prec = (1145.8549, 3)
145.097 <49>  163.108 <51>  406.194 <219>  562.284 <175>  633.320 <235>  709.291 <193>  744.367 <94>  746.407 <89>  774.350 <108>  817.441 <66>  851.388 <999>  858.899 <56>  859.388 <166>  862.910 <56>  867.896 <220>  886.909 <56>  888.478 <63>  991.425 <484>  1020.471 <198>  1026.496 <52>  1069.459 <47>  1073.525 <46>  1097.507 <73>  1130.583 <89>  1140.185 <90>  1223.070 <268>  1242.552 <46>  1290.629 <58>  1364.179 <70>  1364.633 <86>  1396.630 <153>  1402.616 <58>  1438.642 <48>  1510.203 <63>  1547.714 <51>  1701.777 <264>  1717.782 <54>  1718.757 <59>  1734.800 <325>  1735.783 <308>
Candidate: none found

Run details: In terms of species, the sample is from Mus musculus. Sample conditions: material: primary myoblasts; genotype: floxed control (Tnf flox); time: 2 days differentiation; extract: nuclear protein fraction. The digestion used trypsin. The peptide ions were fragmented by HCD; the mass spectrometer was Orbitrap Exploris 480.